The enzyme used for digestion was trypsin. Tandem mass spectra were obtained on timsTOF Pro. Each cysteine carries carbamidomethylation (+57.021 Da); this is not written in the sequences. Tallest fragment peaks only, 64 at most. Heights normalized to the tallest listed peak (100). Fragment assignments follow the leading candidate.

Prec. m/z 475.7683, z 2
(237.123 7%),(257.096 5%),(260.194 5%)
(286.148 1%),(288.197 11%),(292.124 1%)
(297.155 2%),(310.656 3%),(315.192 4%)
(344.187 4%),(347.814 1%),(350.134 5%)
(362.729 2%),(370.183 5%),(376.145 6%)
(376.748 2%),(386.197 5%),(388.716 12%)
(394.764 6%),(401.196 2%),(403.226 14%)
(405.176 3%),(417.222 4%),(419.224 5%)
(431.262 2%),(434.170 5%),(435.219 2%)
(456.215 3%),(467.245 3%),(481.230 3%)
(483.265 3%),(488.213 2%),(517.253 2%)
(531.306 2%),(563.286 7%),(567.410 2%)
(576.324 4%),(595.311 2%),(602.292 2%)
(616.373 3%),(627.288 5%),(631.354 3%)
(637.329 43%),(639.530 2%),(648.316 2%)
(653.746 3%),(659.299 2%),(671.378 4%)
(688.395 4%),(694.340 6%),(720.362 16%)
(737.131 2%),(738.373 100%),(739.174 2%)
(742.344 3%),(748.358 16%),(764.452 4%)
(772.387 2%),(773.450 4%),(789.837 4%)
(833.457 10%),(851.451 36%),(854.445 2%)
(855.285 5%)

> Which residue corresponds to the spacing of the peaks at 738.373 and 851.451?
The observed gap, 113.078, agrees with the residue mass of leucine or isoleucine (L/I), 113.084.

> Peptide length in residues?
The peptide is 8 residues long.

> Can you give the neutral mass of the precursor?
A neutral mass of 949.522 Da follows from (m/z − 1.00728) × 2.

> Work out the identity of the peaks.
- 403.23: y3
- 637.33: y5
- 738.37: y6
- 851.45: y7
- 386.20: y3-NH3
- 310.66: y5-NH3++
- 720.36: y6-H2O
- 833.46: y7-H2O
- 417.22: y7-H2O++
- 350.13: internal YAD

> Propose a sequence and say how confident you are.
1. VLTYADLR	95%

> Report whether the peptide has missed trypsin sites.
Missed cleavages: none.